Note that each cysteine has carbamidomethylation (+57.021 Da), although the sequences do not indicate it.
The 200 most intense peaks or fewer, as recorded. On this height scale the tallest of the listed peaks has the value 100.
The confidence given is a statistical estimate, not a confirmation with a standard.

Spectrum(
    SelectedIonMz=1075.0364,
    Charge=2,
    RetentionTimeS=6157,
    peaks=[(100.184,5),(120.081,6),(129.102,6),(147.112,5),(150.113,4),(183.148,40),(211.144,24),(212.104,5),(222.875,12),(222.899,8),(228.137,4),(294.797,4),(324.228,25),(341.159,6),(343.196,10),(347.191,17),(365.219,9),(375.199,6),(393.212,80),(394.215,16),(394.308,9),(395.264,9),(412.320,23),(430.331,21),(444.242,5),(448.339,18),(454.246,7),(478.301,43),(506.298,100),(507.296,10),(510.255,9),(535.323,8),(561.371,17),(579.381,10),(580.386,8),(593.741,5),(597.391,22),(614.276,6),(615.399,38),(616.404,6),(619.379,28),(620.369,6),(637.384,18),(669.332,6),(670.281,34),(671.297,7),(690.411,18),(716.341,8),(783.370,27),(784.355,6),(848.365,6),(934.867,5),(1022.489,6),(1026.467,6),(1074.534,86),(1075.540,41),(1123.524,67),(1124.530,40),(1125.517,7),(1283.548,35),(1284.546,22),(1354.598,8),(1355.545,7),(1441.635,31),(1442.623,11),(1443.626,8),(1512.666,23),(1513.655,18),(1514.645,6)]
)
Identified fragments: 506.298 -> b5-NH3; 1074.534 -> parent²⁺; 393.212 -> b4-NH3; 1123.524 -> y9; 183.148 -> LP-CO internal; 1124.530 -> y9 isotope; 1283.548 -> y10; 670.281 -> y5; 1441.635 -> y12; 619.379 -> b6-NH3; 783.370 -> y6; 324.228 -> LPL internal; 211.144 -> LP internal; 1512.666 -> y13; 1284.546 -> y10 isotope; 690.411 -> b7-NH3; 347.191 -> y3; 394.215 -> b4-NH3 isotope; 507.296 -> b5-NH3 isotope; 343.196 -> LASA internal; 395.264 -> ALPL internal; 510.255 -> y4; 1354.598 -> y11; 454.246 -> PGWI internal; 129.102 -> y1-H2O; 614.276 -> PGWIC internal; 1026.467 -> y8; 341.159 -> PGW internal; 147.112 -> y1
Interpretation: QALPLLASACPGWICYAEK selected as M+1
Reliability: probable, 85%
Could also be: Q[Deamidated]ALPLLASACPGWICYAEK [unlikely, 5%]
PTMs: only the fixed ones; Elemental formula: C97H150N24O27S2; Monoisotopic mass: 2147.0544 Da; Share of listed intensity explained: 63%; Protein match: Cytosolic iron-sulfur assembly component 3 (CIAO3, Q9H6Q4); Protein positions: 181-199; Residues whose order the peaks leave open: Q1-L6, G12-W13, A17-E18

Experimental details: organism=Homo sapiens. Experimental condition: material: liver tissue; method: LC-MS/MS, Q Exactive HF. Peptides were generated by digestion with trypsin. Precursor fragmentation: HCD.